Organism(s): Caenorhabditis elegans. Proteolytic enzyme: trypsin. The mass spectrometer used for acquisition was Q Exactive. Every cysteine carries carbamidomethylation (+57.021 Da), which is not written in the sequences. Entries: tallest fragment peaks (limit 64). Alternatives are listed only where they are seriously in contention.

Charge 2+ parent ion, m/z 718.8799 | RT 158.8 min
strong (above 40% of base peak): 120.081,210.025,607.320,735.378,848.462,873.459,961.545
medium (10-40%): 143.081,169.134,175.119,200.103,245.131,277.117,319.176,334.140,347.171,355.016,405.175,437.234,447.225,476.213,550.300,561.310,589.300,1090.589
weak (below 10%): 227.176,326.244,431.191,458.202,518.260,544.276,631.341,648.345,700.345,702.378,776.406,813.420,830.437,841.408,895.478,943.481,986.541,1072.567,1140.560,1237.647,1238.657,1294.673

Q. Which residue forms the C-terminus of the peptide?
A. It is arginine (R).

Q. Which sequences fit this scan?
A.
1. AAGFEIIQGFLDR	99%

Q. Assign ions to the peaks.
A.
- 175.119: y1
- 550.300: y4
- 607.320: y5
- 735.378: y6
- 848.462: y7
- 961.545: y8
- 1090.589: y9
- 1237.647: y10
- 1294.673: y11
- 143.081: b2
- 200.103: b3
- 347.171: b4
- 476.213: b5
- 589.300: b6
- 702.378: b7
- 830.437: b8
- 458.202: b5-H2O
- 813.420: b8-NH3
- 319.176: a4
- 227.176: int(II)
- 277.117: int(FE)
- 334.140: int(GFE)
- 405.175: int(AGFE)
- 447.225: int(GFEI)
- 120.081: imm F